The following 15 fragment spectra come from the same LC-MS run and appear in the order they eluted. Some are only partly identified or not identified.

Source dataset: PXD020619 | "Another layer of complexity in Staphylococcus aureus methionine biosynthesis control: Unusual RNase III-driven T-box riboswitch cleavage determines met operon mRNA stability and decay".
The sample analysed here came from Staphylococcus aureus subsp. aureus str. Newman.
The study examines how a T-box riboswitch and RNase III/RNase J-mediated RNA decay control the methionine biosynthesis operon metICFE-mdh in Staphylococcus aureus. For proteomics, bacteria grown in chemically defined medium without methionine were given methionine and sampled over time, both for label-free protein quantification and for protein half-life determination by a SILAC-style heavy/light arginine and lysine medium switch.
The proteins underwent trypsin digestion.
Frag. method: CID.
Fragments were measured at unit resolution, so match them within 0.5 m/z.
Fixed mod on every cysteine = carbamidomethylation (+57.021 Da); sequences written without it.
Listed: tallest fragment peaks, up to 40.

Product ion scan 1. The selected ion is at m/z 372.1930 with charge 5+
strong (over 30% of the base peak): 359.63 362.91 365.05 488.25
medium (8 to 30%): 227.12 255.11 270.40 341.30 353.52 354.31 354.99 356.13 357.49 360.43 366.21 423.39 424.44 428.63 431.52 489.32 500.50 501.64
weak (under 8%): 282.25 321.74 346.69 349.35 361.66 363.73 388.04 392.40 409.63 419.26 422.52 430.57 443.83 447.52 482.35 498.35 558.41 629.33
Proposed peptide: no confident match

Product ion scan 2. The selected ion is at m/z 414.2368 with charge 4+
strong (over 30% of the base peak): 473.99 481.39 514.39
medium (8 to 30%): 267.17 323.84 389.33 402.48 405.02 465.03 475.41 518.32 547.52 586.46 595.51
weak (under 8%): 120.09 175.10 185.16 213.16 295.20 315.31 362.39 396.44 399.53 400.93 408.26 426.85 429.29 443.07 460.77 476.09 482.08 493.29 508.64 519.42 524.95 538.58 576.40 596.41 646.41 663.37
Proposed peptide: none found

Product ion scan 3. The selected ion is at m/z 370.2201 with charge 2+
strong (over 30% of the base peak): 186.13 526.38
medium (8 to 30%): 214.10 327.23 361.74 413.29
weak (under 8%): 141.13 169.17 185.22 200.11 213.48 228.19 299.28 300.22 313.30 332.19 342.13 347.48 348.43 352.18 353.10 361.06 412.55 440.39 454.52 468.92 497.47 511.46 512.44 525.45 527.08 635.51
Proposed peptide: unidentified

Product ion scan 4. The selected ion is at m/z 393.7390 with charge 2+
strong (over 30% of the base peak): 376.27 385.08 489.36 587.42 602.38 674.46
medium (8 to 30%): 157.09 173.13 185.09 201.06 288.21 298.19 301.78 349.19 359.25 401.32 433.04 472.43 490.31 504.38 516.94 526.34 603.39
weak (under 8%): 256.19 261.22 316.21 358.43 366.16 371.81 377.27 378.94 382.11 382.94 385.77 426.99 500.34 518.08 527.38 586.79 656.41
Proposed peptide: ALILDNK
Chance of being right: 90%
Explained intensity: 48%
Peak identities: a2 = 157.09, b2 = 185.09, y2 = 261.22, b3 = 298.19, y5++ = 301.78, y3-NH3 = 359.25, y3 = 376.27, y3 13C = 377.27, p-H2O++ = 385.08, y4 = 489.36, y4 13C = 490.31, b5 = 526.34, y5 = 602.38, y5 13C = 603.39

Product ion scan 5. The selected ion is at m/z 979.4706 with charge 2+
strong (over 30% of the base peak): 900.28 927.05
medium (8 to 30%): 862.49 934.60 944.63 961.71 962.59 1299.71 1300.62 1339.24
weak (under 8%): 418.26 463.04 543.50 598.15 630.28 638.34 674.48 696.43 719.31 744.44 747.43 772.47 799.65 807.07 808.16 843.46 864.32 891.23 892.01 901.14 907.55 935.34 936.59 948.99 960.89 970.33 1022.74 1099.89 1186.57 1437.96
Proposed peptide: unknown

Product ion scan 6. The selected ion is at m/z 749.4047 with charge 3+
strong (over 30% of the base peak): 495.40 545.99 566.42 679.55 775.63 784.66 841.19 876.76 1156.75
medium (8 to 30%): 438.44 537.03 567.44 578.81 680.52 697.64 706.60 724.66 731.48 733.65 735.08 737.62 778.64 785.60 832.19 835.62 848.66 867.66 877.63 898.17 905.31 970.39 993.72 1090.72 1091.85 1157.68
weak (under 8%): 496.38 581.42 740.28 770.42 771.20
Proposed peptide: no peptide assigned

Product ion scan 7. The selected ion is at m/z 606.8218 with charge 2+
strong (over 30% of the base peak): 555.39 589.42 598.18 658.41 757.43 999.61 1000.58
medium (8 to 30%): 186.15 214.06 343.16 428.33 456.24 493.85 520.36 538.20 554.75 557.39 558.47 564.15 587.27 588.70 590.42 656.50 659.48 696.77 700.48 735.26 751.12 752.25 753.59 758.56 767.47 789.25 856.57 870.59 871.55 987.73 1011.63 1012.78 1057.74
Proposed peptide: no peptide assigned

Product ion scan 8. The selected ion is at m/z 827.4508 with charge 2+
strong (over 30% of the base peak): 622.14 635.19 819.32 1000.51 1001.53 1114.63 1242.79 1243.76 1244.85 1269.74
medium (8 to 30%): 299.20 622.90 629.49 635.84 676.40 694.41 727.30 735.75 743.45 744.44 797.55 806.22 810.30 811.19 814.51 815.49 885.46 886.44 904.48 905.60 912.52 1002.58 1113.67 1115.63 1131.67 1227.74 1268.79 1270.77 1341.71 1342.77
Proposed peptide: unidentified

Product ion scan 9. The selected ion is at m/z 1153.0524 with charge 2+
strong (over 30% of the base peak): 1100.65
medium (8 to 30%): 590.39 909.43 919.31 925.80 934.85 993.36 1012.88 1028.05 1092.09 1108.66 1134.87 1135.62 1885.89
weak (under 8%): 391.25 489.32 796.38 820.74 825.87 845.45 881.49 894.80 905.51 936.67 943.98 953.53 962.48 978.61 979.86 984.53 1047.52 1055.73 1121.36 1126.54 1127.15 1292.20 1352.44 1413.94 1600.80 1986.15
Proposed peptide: unidentified

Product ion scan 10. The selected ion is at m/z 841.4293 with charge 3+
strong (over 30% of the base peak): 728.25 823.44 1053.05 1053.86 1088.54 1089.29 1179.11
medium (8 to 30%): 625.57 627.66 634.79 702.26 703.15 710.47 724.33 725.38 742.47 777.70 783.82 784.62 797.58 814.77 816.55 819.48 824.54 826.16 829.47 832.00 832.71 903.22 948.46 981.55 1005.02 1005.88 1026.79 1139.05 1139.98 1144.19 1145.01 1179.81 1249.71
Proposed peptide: unassigned

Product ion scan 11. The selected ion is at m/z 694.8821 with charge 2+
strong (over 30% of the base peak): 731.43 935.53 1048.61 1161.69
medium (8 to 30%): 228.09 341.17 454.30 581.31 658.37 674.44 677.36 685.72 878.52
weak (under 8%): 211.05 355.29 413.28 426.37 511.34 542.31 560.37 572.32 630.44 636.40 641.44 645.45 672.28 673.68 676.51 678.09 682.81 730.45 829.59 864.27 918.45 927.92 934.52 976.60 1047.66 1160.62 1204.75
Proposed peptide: unassigned

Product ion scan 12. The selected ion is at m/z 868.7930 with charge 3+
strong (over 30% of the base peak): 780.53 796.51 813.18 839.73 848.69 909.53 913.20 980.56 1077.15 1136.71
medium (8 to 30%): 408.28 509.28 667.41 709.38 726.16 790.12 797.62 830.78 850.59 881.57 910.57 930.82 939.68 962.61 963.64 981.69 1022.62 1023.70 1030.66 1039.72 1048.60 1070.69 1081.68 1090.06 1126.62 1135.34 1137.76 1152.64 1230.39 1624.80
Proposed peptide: none found

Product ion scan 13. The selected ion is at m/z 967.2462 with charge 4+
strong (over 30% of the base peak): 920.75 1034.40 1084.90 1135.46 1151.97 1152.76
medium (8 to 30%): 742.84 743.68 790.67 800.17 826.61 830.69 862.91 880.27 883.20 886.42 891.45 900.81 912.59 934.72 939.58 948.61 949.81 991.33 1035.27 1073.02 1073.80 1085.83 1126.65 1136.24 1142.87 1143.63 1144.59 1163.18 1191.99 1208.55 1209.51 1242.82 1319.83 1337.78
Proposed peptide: VTHFNDEATLLNEITTINPNEVVINDNISDNLKR
Chance of being right: 60%
Peak identities: b13++ = 742.84, y16++ = 920.75, y18++ = 1034.40, y19++ = 1084.90, y20++ = 1135.46, y21++ = 1191.99

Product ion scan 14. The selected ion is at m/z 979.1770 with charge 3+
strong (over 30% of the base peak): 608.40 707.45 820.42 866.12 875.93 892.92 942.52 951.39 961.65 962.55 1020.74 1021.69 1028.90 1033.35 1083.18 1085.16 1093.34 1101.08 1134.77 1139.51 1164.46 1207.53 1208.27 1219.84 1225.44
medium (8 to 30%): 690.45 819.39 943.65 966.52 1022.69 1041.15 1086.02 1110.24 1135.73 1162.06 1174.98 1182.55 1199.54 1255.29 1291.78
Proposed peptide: no peptide assigned

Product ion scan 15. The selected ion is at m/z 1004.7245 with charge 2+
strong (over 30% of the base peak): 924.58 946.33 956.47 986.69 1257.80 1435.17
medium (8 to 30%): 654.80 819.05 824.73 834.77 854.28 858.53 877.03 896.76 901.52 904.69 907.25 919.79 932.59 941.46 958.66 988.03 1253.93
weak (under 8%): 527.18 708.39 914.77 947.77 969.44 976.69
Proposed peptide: unknown